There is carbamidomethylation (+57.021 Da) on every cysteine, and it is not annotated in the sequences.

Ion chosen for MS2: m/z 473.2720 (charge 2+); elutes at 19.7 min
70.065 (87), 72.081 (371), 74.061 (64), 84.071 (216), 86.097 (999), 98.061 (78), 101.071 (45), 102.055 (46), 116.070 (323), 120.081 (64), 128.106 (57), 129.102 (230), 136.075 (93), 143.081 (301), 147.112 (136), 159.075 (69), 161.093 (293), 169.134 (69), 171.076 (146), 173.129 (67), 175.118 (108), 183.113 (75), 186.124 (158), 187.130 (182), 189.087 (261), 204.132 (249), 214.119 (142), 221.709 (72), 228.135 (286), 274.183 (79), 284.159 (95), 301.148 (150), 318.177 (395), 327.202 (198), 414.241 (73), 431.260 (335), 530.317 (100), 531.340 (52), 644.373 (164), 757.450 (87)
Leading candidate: STLNVINGK
Confidence in the match: confident
PTMs: none
Precursor error: +0.4 ppm
Bond coverage: 6 of 8
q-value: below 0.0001
Protein: Cell wall-associated serine protease PrtA (prtA, A0A0H2ZRA8)
Location: 677-685
Taxon: Streptococcus pneumoniae
Measured neutral mass: 944.529 Da
Order not shown by the fragments: S1-T2, N4-V5
Fragment assignments: 72.081 [imm. V], 74.061 [imm. T], 86.097 [imm. L/I], 129.102 [y1-H2O], 147.112 [y1], 161.093 [a2], 171.076 [b2-H2O], 186.124 [y2-H2O], 189.087 [b2], 204.132 [y2], 214.119 [internal NV], 228.135 [internal LN], 284.159 [b3-H2O], 301.148 [y3-NH3], 318.177 [y3], 327.202 [internal LNV], 414.241 [y4-NH3], 431.260 [y4], 644.373 [y6], 757.450 [y7]

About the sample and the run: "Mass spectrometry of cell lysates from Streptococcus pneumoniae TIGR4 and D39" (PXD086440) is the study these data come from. Organisms in this study: Streptococcus pneumoniae TIGR4 and Streptococcus pneumoniae D39. Experimental condition: strain: TIGR4; genotype: wild type; material: cell lysate; extract: size-exclusion fractions 4-5, >10 kDa, SDS-PAGE band. Proteins were digested with trypsin. For these measurements the instrument was Q Exactive HF.